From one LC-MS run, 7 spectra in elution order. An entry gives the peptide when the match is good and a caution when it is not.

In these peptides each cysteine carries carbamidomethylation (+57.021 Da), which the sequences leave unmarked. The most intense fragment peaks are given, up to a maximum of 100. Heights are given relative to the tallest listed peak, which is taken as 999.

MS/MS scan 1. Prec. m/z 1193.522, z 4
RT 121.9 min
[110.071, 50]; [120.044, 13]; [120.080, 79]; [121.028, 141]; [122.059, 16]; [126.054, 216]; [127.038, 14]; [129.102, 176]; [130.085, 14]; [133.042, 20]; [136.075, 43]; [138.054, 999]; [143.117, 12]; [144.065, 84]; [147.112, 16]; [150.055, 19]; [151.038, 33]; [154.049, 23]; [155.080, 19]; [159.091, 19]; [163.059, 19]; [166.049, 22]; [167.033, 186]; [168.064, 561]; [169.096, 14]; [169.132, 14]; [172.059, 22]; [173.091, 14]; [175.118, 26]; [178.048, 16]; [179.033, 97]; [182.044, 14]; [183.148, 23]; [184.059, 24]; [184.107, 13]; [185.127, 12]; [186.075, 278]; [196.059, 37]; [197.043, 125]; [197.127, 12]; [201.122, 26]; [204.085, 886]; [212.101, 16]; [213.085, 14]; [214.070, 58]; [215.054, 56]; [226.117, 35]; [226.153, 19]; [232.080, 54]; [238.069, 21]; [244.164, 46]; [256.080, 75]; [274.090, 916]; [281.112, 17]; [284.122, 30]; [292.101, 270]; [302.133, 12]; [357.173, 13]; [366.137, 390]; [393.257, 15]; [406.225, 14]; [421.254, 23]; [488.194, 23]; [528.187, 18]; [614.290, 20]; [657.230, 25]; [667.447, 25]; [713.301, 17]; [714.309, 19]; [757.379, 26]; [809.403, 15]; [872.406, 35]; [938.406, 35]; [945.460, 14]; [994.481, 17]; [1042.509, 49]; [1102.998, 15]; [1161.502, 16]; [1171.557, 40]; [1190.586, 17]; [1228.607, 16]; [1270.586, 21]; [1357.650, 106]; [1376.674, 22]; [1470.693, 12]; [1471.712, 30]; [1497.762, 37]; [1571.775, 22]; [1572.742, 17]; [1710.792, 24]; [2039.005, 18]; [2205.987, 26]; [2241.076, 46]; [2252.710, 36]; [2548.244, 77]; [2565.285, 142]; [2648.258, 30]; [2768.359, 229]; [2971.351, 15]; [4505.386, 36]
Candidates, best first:
- DLQGNPIAN(+2204.77)ATISVEGIDHDVTSAK at M+1, fairly confident
Molecular formula: C192H313N37O102
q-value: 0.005
Ions assigned: 138.054 HexNAc fragment | 274.090 NeuAc-H2O | 204.085 HexNAc | 168.064 HexNAc-2H2O | 366.137 HexHexNAc | 186.075 HexNAc-H2O | 292.101 NeuAc | 2768.359 Y1 | 129.102 y1-H2O | 2565.285 Y0 | 1357.650 y13 | 144.065 HexNAc fragment | 110.071 imm(H) | 1042.509 y10 | 1171.557 y11 | 872.406 y8 | 757.379 y7 | 201.122 a2 | 657.230 HexHexNAcNeuAc | 1571.775 y15 | 155.080 AT-H2O internal | 528.187 Hex2HexNAc | 994.481 b10 | 147.112 y1 | 212.101 NP internal | 809.403 b8 | 173.091 AT internal | 130.085 y1-NH3 | 406.225 y4 | 357.173 b3 | 184.107 NP-CO internal | 185.127 IA internal

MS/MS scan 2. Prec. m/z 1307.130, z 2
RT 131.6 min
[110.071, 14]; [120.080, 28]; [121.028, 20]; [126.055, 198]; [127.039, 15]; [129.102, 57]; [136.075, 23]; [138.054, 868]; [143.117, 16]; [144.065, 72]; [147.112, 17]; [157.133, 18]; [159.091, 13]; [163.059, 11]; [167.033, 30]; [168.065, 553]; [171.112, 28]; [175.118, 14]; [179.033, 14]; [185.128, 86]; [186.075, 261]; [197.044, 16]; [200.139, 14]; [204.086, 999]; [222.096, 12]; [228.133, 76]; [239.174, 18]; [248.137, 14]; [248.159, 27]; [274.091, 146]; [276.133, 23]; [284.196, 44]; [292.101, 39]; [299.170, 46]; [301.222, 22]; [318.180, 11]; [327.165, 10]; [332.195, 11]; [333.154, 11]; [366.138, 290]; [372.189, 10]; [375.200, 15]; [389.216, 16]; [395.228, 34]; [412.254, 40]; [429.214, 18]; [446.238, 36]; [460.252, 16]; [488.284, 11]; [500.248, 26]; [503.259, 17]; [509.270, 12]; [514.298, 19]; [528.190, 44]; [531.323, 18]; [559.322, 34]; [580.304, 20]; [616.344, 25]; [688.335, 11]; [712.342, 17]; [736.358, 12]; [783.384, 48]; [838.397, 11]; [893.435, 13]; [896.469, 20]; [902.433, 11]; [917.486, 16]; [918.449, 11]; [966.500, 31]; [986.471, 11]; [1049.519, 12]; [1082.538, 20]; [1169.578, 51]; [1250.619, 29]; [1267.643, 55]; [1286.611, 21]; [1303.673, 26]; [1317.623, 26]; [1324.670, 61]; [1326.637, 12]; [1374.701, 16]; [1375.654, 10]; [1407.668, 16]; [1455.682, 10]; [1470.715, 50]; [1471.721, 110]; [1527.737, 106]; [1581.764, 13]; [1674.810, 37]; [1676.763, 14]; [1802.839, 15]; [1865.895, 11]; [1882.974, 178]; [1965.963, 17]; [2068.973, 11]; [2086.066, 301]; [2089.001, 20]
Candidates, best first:
- IAVQFGPGFSWIANFTK with an N-glycan of about 730 Da, composition not settled, fairly confident
Ions assigned: 204.086 HexNAc | 138.054 HexNAc fragment | 168.065 HexNAc-2H2O | 2086.066 Y1 | 366.138 HexHexNAc | 186.075 HexNAc-H2O | 1882.974 Y0 | 1471.721 y13 | 185.128 b2 | 228.133 VQ internal | 144.065 HexNAc fragment | 1324.670 y12 | 129.102 y1-H2O | 1267.643 y11 | 299.170 AVQ internal | 528.190 Hex2HexNAc | 284.196 b3 | 412.254 b4 | 446.238 AVQF internal | 395.228 y3 | 559.322 b5 | 966.500 y8 | 1250.619 y11-NH3 | 120.080 imm(F) | 171.112 AV internal | 248.159 y2 | 1303.673 b12 | 616.344 b6 | 276.133 QF internal | 580.304 y5 | 157.133 a2 | 531.323 a5 | 147.112 y1 | 1374.701 b13 | 917.486 b9 | 143.117 AV-CO internal | 375.200 VQF internal | 200.139 VQ-CO internal | 248.137 QF-CO internal | 1581.764 y14-H2O | 159.091 imm(W) | 509.270 y4 | 333.154 QFG internal

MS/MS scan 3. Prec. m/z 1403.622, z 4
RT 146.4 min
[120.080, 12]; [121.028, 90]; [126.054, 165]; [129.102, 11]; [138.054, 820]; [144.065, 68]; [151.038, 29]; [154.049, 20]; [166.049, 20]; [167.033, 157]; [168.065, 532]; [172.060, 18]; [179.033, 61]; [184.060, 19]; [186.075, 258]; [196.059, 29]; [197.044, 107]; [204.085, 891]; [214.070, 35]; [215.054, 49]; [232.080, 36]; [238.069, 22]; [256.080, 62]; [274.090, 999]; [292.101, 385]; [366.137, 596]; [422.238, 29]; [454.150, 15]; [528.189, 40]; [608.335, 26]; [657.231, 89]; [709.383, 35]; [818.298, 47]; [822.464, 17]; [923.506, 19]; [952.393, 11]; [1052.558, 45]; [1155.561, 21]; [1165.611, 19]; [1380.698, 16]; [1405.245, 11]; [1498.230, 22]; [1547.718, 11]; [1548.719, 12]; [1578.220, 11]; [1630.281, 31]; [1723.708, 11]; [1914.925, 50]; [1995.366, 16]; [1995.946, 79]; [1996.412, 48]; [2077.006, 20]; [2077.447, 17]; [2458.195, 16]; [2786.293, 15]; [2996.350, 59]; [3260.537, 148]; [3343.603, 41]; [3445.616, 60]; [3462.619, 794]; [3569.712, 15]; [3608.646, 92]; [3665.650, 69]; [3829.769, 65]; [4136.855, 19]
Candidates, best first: no peptide assigned

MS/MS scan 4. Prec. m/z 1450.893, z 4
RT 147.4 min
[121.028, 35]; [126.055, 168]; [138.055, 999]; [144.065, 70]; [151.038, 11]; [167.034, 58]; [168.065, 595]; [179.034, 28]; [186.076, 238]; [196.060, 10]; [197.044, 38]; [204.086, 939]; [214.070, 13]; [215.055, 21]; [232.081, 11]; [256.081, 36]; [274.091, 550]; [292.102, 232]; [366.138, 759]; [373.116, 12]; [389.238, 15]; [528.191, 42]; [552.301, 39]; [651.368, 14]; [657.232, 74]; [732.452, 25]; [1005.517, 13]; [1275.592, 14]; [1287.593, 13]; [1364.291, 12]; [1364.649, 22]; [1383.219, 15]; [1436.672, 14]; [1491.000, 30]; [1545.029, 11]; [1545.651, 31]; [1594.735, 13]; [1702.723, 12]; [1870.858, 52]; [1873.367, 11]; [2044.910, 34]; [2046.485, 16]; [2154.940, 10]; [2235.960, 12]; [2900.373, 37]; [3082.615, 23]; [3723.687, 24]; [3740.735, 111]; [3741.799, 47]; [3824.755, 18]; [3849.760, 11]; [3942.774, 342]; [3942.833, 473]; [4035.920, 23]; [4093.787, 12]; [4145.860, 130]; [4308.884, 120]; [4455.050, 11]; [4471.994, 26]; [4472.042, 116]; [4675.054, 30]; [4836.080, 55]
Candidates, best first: unassigned

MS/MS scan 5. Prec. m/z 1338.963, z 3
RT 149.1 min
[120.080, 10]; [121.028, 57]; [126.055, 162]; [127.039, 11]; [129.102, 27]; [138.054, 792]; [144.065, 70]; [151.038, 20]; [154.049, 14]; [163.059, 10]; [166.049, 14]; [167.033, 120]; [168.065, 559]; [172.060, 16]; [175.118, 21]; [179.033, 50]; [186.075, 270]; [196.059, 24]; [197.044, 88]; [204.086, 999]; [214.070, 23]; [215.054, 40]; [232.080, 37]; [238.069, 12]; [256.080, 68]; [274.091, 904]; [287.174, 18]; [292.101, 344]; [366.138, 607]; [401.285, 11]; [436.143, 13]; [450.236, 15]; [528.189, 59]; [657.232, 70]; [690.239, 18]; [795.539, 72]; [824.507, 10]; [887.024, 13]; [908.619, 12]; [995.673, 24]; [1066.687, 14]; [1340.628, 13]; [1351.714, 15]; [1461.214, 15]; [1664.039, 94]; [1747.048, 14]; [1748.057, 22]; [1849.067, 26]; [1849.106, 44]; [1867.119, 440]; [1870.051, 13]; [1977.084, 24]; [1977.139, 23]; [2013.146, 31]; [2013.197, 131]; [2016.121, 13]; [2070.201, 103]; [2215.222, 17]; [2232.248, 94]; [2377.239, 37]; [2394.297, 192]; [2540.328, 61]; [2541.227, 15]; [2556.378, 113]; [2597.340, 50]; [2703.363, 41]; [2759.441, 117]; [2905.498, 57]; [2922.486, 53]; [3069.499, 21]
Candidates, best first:
- ELKLN(+2350.83)ASLPALLLIR, fairly confident
Molecular formula: C167H284N26O85
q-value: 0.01
Ions assigned: 204.086 HexNAc | 274.091 NeuAc-H2O | 138.054 HexNAc fragment | 366.138 HexHexNAc | 168.065 HexNAc-2H2O | 1867.119 Y1 | 292.101 NeuAc | 186.075 HexNAc-H2O | 2394.297 Y4 | 2013.197 Y1+Fuc | 2556.378 Y5 | 2070.201 Y2 | 2232.248 Y3 | 1664.039 Y0 | 795.539 y7 | 657.232 HexHexNAcNeuAc | 144.065 HexNAc fragment | 528.189 Hex2HexNAc | 995.673 y9 | 175.118 y1 | 1066.687 y10 | 908.619 y8 | 401.285 y3

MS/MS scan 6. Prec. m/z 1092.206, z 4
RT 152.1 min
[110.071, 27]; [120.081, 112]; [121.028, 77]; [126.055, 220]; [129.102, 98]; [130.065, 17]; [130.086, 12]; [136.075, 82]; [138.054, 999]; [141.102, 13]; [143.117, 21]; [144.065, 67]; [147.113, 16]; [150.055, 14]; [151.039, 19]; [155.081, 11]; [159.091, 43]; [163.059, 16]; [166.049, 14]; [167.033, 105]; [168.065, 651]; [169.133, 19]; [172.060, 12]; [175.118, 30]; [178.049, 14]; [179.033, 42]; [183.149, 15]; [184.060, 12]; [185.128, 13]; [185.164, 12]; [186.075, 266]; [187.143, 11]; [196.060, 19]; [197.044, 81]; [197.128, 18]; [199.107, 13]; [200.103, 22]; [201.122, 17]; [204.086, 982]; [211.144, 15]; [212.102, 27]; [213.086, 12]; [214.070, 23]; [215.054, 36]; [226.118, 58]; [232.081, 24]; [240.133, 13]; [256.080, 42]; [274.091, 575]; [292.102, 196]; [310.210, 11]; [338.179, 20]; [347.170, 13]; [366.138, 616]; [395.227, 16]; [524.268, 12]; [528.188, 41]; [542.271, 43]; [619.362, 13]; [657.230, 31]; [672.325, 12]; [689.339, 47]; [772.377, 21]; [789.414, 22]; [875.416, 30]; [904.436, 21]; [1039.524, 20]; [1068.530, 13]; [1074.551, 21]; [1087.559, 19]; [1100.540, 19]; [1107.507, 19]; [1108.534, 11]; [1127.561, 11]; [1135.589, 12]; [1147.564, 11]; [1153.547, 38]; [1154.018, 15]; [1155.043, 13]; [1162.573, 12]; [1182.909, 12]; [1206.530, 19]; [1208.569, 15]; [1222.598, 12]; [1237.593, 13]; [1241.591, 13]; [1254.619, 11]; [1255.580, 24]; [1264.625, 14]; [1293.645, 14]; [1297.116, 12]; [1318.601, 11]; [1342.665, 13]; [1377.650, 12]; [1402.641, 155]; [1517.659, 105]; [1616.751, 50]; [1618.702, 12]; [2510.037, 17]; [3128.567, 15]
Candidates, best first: none found

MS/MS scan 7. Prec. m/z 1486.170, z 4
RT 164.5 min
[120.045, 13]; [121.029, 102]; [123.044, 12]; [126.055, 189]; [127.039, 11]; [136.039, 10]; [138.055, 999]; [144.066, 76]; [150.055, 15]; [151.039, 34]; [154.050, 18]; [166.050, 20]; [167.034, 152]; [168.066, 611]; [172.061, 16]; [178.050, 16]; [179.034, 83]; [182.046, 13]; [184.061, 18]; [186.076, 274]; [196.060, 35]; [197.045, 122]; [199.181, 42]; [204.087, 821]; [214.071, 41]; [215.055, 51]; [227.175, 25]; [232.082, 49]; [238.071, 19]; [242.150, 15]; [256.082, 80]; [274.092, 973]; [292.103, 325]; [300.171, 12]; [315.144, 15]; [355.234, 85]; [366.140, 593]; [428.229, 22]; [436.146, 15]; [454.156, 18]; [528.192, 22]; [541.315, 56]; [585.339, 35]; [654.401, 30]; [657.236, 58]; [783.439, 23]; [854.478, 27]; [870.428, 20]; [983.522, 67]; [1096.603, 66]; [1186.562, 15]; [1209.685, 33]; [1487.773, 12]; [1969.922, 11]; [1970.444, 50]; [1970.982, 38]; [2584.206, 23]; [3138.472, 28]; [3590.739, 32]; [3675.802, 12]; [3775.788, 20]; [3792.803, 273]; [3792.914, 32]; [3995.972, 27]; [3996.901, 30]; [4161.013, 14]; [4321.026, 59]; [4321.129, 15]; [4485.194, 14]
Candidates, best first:
- IIQWLEAEIIPDGWFSKGSNYSEILDKYFK carrying about 2352 Da of N-glycan of unsettled composition, fairly confident
Ions assigned: 138.055 HexNAc fragment | 274.092 NeuAc-H2O | 204.087 HexNAc | 168.066 HexNAc-2H2O | 366.140 HexHexNAc | 292.103 NeuAc | 186.076 HexNAc-H2O | 355.234 b3 | 144.066 HexNAc fragment | 983.522 b8 | 1096.603 b9 | 657.236 HexHexNAcNeuAc | 541.315 b4 | 199.181 a2 | 585.339 y4 | 1209.685 b10 | 3792.914 Y1 | 654.401 b5 | 854.478 b7 | 3995.972 Y2 | 227.175 b2 | 783.439 b6 | 528.192 Hex2HexNAc | 428.229 IQW internal | 315.144 QW internal | 242.150 IQ internal | 300.171 WL internal

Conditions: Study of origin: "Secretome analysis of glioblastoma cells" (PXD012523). The analysed material came from Homo sapiens. The study asks which proteins glioblastoma cells secrete under hypoxia in a PERK-dependent way. Conditioned serum-free media from LN308 cells were collected after 72 h under hypoxia or normoxia, with or without the PERK inhibitor GSK2606414, and analysed by label-free shotgun proteomics. Digest: trypsin. Source instrument: Q Exactive.